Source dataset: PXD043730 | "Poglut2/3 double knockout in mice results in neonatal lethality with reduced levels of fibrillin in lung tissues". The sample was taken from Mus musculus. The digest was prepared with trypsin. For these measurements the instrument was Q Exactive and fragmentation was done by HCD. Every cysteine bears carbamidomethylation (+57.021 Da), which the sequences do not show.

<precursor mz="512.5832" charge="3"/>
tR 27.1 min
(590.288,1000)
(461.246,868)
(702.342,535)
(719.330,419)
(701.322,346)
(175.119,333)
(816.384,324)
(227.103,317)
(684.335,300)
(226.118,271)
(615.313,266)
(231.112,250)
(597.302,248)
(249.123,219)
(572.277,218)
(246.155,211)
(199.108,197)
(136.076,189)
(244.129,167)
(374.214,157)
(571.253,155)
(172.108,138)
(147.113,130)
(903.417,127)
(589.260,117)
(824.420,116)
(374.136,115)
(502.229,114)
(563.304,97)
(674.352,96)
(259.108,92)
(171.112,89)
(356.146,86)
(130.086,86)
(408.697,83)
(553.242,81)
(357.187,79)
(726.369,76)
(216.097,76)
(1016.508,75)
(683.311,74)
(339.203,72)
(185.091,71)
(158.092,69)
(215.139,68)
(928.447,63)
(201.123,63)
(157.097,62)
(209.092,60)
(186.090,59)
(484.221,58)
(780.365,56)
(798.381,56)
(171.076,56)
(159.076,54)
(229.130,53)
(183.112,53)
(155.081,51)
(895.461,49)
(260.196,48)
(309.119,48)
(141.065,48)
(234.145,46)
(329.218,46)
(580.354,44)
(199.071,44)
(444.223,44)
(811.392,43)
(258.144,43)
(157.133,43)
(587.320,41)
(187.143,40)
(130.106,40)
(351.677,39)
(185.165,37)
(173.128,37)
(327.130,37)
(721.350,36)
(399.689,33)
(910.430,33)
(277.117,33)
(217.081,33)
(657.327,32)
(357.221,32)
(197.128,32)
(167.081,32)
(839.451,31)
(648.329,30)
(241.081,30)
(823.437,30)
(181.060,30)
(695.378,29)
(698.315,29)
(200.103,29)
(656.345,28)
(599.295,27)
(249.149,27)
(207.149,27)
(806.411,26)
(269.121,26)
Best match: EFDKLSPEESQAR
Probability correct: 0.99
Modified residues: none
Mass error: +0.9 ppm
Bond coverage: 10 of 12
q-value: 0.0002
Protein match: Reticulocalbin-3 (Rcn3, Q8BH97)
Organism: Mus musculus
Neutral mass: 1534.728 Da
Ion assignments: 157.097 int SP-CO; 158.092 y1-NH3; 167.081 int SP-H2O; 172.108 int QA-CO; 173.128 int LS-CO; 175.119 y1; 183.112 int LS-H2O; 185.091 int SP; 199.071 int ES-H2O; 199.108 int PE-CO; 200.103 int QA; 201.123 int LS; 209.092 int PE-H2O; 216.097 int SQ; 217.081 int ES; 227.103 int PE; 229.130 y2-NH3; 244.129 int DK; 246.155 y2; 249.123 a2; 259.108 b2-H2O; 277.117 b2; 329.218 int KLS; 351.677 b6-H2O^2; 356.146 int PEE; 357.187 y3-NH3; 374.136 b3-H2O; 374.214 y3; 399.689 y7-H2O^2; 408.697 y7^2; 444.223 y4-NH3; 461.246 y4; 502.229 b4-H2O; 572.277 y5-H2O; 590.288 y5; 615.313 b5-H2O; 701.322 y6-H2O; 702.342 b6-H2O; 719.330 y6; 816.384 y7; 903.417 y8; 928.447 b8-H2O; 1016.508 y9